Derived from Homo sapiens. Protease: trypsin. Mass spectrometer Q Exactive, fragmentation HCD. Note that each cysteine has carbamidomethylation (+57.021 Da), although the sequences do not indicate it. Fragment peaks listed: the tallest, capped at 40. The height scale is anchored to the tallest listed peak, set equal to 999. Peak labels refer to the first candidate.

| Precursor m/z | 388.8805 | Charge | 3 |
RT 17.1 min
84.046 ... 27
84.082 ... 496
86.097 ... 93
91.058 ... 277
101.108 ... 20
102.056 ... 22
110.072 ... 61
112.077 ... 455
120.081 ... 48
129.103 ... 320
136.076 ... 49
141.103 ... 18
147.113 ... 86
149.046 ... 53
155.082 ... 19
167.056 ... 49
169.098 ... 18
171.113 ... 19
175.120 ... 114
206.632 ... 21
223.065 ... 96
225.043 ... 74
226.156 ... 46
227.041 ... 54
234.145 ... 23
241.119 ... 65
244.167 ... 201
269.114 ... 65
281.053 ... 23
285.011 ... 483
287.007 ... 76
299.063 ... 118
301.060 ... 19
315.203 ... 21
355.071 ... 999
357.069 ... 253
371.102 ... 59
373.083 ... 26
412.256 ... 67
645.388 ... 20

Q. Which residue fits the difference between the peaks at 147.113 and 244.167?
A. Gap of 97.054 observed, consistent with residue mass 97.053 for proline (P).

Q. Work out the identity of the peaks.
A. 147.113 y(1) +K | 244.167 y(2) +P | 315.203 y(3) +A | 412.256 y(4) +P | 206.632 y(4)²⁺ | 269.114 b(2) +[Acetyl]-PE | 129.103 y(1)-H2O | 226.156 y(2)-H2O | 112.077 a(1) | 241.119 a(2) | 84.046 imm E-H2O | 84.082 imm K-NH3 | 101.108 imm K | 102.056 imm E

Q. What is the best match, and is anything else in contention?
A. {"[Acetyl]-PEPTKSAPAPK": "98%"}

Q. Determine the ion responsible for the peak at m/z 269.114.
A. m/z: 269.114 | Ion: b(2) | Description: the first 2 residues (PE), charge 1+

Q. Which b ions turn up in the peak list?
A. b2.

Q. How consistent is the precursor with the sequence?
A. The calculated value is m/z 388.8802, and the resulting error is +0.9 ppm.